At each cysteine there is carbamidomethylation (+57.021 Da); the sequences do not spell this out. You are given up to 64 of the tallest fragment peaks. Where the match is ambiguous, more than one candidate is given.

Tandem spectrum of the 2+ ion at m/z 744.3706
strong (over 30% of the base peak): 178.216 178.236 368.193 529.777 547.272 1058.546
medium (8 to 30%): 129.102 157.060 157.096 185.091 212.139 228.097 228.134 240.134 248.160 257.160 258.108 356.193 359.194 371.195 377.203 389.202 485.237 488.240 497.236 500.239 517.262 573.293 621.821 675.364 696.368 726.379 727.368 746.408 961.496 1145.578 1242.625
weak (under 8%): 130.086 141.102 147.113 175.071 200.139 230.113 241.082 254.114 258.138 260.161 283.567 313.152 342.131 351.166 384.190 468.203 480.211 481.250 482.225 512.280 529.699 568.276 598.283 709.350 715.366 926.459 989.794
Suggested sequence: SSAPSPSQAKPSSEK, 99%
Modifications: none; Formula: C61H102N18O25; Monoisotopic mass: 1486.7264 Da; Precursor error: +0.2 ppm; Share of listed intensity explained: 36%; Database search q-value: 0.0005; Observed mass: 1486.727 Da; Peptide ends: one end was not made by the enzyme
Identified fragments:
129.102  y1-H2O
130.086  y1-NH3
147.113  y1
157.060  b2-H2O
175.071  b2
228.097  b3-H2O
313.152  int PSQ
384.190  int PSQA
481.250  y9++
497.236  int PSPSQ
512.280  int PSQAK
529.777  y10++
547.272  y5
568.276  int PSPSQA
573.293  y11++
598.283  b13-NH3++
621.821  y12++
675.364  y6
746.408  y7
961.496  y9
1058.546  y10
1145.578  y11
1242.625  y12

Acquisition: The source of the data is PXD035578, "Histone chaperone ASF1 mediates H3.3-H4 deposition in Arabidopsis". Biological source: Arabidopsis thaliana. Sample details: strain: Col-0; method: IP-MS, 140 min gradient, Orbitrap. Proteolysis was carried out with trypsin. How were the ions fragmented? By HCD.